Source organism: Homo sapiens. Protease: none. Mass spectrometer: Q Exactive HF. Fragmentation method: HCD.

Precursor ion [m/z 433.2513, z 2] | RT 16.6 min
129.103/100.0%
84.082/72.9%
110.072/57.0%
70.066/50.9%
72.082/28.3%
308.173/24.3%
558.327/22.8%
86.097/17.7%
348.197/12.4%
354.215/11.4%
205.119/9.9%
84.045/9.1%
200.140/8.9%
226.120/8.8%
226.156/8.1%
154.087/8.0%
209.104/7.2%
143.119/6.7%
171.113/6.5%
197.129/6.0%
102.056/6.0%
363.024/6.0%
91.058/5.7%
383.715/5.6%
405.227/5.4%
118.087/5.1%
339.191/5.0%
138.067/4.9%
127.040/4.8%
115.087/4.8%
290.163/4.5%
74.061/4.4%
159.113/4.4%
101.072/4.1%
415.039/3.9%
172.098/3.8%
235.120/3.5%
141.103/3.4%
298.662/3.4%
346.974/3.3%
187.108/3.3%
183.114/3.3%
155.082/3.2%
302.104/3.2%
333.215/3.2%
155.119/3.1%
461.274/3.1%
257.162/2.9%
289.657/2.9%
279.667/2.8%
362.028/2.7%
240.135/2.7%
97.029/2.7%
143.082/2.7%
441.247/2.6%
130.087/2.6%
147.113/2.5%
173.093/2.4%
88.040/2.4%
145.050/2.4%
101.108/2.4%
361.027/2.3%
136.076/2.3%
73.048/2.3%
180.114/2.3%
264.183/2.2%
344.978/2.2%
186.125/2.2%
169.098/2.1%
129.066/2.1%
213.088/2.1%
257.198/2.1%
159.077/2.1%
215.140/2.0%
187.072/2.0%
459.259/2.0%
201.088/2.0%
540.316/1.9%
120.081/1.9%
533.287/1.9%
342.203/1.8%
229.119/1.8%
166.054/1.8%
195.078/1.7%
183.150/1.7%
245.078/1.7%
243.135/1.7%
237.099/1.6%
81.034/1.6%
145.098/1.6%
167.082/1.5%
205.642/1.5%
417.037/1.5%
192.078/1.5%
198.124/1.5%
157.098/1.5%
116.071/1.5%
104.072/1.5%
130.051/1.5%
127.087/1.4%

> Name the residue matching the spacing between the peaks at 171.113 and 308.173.
It works out to 137.060, which fits histidine (H) (residue mass 137.059).

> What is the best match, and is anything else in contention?
* VAHPGAKSV (0.99)

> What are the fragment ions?
* 70.066 = imm. P
* 72.082 = imm. V
* 84.082 = imm. K-NH3
* 101.108 = imm. K
* 110.072 = imm. H
* 118.087 = y1
* 143.119 = a2
* 171.113 = b2
* 187.108 = y2-H2O
* 205.119 = y2
* 226.120 = int. PGA
* 257.162 = int. GAK
* 279.667 = y6^2
* 290.163 = b3-H2O
* 308.173 = b3
* 333.215 = y3
* 339.191 = y7-H2O^2
* 348.197 = y7^2
* 354.215 = int. PGAK
* 383.715 = y8^2
* 405.227 = b4
* 441.247 = int. PGAKS
* 461.274 = y5
* 533.287 = b6
* 540.316 = y6-H2O
* 558.327 = y6